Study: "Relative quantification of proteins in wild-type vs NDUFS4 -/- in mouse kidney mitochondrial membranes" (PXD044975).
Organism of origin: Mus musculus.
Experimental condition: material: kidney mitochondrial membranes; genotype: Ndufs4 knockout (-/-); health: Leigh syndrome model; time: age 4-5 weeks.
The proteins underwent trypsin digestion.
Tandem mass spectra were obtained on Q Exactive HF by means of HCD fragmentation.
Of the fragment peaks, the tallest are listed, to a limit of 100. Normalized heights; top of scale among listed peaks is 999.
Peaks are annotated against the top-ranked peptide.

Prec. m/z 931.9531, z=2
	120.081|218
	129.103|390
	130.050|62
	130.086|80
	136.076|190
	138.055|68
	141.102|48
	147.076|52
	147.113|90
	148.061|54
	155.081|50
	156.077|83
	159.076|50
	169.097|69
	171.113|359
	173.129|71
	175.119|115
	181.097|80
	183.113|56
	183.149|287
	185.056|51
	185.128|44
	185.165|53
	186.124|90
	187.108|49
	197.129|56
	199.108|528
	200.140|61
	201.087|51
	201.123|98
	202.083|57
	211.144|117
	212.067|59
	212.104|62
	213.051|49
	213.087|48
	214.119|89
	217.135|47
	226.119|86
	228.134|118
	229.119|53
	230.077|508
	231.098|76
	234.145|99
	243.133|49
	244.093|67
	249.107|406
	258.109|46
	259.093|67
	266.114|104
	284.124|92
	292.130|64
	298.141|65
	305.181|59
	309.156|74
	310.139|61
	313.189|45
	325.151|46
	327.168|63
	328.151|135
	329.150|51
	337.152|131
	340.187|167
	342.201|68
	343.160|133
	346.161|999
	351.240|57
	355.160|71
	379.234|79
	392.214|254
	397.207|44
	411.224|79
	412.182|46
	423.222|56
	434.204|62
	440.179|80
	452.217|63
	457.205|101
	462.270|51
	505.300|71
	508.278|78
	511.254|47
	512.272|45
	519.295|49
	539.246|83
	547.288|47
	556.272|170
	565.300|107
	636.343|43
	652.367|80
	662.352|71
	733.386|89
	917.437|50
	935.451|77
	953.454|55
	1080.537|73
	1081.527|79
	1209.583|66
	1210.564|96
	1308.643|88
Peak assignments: 130.050 (y1-H2O); 148.061 (y1); 159.076 (a2); 226.119 (int. GPA); 231.098 (y2-H2O); 249.107 (y2); 266.114 (b3-H2O); 284.124 (b3); 327.168 (a4); 328.151 (y3-H2O); 337.152 (b4-H2O); 340.187 (int. PLE); 346.161 (y3); 355.160 (b4); 379.234 (int. PAPI); 411.224 (int. APLE); 434.204 (b5-H2O); 452.217 (b5); 508.278 (int. PAPLE); 512.272 (int. PLEAT); 547.288 (b6-H2O); 565.300 (b6); 662.352 (b7); 733.386 (b8)
Shortlist:
- EGPAPIPAPLEATGSEPTE (99%)
Modifications: none
Molecular formula: C81H127N19O31
Calculated monoisotopic mass: 1861.8945 Da
Precursor error: -1.6 ppm
Share of listed intensity explained: 30%
Backbone bonds with an ion: 9 of 18
Source protein: Na(+)/H(+) exchange regulatory cofactor NHE-RF3 (Pdzk1, Q9JIL4)
Species: Mus musculus
Observed mass: 1861.892 Da
Cleavage: one end was not made by the enzyme